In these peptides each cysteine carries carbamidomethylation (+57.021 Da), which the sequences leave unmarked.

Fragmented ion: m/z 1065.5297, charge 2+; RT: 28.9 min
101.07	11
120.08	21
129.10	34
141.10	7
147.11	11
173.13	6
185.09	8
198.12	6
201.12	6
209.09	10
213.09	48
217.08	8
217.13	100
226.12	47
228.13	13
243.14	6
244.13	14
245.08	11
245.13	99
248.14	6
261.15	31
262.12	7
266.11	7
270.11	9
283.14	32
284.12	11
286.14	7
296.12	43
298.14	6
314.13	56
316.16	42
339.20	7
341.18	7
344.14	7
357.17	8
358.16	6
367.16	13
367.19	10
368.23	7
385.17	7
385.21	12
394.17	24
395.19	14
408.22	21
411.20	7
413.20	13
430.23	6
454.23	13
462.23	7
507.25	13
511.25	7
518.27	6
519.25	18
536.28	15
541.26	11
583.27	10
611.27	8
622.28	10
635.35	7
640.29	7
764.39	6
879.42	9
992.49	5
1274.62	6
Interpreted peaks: 147.11 = y1; 261.15 = y2; 408.22 = y3; 536.28 = y4; 635.35 = y5; 764.39 = y6; 879.42 = y7; 992.49 = y8; 1274.62 = y11; 245.13 = b2; 316.16 = b3; 129.10 = y1-H2O; 243.14 = y2-H2O; 244.13 = y2-NH3; 518.27 = y4-H2O; 519.25 = y4-NH3; 217.13 = a2; 283.14 = QGP internal; 284.12 = APD internal; 296.12 = PDT-H2O internal; 314.13 = PDT internal; 339.20 = PQI internal; 344.14 = DEV internal; 357.17 = QID internal; 358.16 = IDE internal; 385.17 = APDT internal; 411.20 = QGPQ internal; 413.20 = PDTV internal; 454.23 = PQID internal; 541.26 = PDTVQ internal; 583.27 = PQIDE internal; 101.07 = Q immonium; 120.08 = F immonium
First choice: PFAPDTVQGPQIDEVQFNK 99%
PTMs: none
Chemical formula: C96H144N24O31
Theoretical neutral mass: 2129.0429 Da
Share of listed intensity explained: 66%
Neutral mass: 2129.045 Da
Specificity: one end was not made by the enzyme
Residues the ladder does not order: P1-F2, P4-Q8, G9-Q11

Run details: Species listed for the study: Rattus norvegicus and Clonorchis sinensis. Recorded for this sample: time: adult stage. The protein sample was treated with trypsin for digestion. Measurements were performed with LTQ Orbitrap Elite as the instrument.